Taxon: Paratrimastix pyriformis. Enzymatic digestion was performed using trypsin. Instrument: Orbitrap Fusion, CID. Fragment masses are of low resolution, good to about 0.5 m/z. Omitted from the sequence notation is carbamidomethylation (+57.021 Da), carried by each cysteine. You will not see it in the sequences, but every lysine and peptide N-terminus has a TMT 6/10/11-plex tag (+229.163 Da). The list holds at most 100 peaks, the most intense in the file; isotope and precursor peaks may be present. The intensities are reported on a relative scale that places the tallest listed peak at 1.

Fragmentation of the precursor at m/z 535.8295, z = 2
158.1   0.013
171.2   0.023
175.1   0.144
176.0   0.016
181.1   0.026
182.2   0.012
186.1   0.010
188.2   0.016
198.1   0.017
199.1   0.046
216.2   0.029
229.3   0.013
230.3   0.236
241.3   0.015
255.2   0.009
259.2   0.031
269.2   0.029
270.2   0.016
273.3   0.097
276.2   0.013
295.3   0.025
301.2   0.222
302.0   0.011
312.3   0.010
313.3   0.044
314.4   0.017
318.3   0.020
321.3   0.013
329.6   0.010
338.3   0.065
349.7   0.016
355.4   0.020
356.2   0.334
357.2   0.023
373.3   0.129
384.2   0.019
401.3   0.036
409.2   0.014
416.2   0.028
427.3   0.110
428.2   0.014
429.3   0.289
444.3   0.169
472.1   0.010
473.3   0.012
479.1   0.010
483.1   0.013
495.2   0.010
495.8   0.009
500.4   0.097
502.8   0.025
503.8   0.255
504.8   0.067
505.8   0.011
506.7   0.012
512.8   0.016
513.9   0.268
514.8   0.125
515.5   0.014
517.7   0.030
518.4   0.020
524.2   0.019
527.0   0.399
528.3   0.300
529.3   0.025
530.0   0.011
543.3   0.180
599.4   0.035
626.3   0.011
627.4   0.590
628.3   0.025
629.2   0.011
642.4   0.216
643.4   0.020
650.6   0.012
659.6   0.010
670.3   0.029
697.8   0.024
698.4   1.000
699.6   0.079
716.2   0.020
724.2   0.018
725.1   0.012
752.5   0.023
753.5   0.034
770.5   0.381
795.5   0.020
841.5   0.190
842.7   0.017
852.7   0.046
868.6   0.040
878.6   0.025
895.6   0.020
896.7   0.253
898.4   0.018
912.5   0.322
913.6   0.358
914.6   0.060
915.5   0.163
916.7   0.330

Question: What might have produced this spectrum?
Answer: AQVVAPTR
Estimated confidence: 0.99

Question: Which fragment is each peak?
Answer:
y1	175.1
y2-NH3	259.2
a1	273.3
b1	301.2
y3-NH3	356.2
y3-NH3 isotope	357.2
y3	373.3
a2	401.3
y4-NH3	427.3
y4-NH3 isotope	428.2
b2	429.3
y4	444.3
a3	500.4
precursor-H2O^2	527.0
b3	528.3
b3 isotope	529.3
y5	543.3
a4	599.4
b4	627.4
b4 isotope	628.3
y6	642.4
y6 isotope	643.4
b5	698.4
b5 isotope	699.6
y7-H2O	752.5
y7-NH3	753.5
y7	770.5
b6	795.5
a7	868.6
b7-H2O	878.6
b7	896.7

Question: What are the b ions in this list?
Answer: b1, b2, b3, b4, b5, b6 and b7.